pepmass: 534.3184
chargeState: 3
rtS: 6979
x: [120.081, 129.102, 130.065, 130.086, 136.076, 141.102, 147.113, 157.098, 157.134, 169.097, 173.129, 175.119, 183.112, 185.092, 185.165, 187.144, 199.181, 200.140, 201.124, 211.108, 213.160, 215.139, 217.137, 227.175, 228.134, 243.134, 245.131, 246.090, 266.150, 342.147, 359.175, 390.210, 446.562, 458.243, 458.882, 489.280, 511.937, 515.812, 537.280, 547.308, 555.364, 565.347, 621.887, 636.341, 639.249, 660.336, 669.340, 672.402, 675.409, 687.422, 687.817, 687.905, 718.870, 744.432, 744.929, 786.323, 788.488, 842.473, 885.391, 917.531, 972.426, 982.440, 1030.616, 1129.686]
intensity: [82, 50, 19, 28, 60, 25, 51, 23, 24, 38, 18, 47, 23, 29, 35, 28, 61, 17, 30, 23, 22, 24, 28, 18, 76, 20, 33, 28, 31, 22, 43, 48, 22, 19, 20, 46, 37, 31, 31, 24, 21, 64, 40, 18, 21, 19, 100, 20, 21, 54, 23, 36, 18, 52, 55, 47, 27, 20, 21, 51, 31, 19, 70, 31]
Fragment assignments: y1-H2O at 129.102, y1-NH3 at 130.086, y1 at 147.113, a2 at 200.140, b2-NH3 at 211.108, b2 at 228.134, b3-NH3 at 342.147, b3 at 359.175, int(NMLV) at 458.243, y9++ at 515.812, y5 at 547.308, y10++ at 565.347, y11++ at 621.887, y6 at 675.409, y13++ at 744.432, y13++ isotope at 744.929, y7 at 788.488, y8 at 917.531, y9 at 1030.616, y10 at 1129.686
Assignment: INMLVIELKSEALK
Assignment confidence: 0.99
Modifications: none
Chemical formula: C72H129N17O21S
Calculated monoisotopic mass: 1599.9270 Da
Precursor error: +4.0 ppm
Bonds covered: 10 of 13
Protein: Cytoplasmic dynein 1 heavy chain 1 (DYNC1H1, Q14204)
Location: 1396-1409
Protein's organism: Homo sapiens
Precursor neutral mass: 1599.933 Da

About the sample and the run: The origin of the sample is Homo sapiens. Experimental condition: material: glioblastoma cell line cells. The fragments were produced by HCD.